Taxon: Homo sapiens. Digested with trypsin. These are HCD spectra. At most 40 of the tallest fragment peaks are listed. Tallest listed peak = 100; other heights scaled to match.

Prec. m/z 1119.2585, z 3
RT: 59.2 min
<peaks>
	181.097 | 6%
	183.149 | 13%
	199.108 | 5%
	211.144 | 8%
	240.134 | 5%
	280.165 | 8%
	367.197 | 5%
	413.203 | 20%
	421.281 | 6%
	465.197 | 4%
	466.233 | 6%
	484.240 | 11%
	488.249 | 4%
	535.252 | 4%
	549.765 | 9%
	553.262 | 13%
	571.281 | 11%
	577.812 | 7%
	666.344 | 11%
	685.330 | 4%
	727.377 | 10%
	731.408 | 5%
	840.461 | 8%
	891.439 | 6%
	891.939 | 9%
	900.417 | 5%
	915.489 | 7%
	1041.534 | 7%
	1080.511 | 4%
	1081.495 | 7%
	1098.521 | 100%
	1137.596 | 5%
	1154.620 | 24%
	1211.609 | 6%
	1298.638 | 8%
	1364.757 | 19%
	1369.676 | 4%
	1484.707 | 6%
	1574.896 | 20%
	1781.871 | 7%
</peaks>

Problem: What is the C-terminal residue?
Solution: Lysine, written K.

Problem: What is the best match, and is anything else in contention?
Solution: PAAPSFGVLSNLPLPIPTVDASIPTSQNGFGYK 99%

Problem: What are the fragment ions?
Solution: 181.097 -> PT-H2O internal; 183.149 -> LP-CO internal; 199.108 -> PT internal; 211.144 -> LP internal; 240.134 -> b3; 367.197 -> y3; 413.203 -> PTVD internal; 421.281 -> LPLP internal; 484.240 -> PTVDA internal; 488.249 -> PSFGV internal; 549.765 -> y10++; 685.330 -> y6; 727.377 -> b8; 840.461 -> b9; 891.439 -> y17++; 891.939 -> y17++ M+1; 900.417 -> y8; 1041.534 -> b11; 1080.511 -> y10-H2O; 1081.495 -> y10-NH3; 1098.521 -> y10; 1137.596 -> b12-NH3; 1154.620 -> b12; 1211.609 -> y11; 1298.638 -> y12; 1364.757 -> b14; 1369.676 -> y13; 1484.707 -> y14; 1574.896 -> b16; 1781.871 -> y17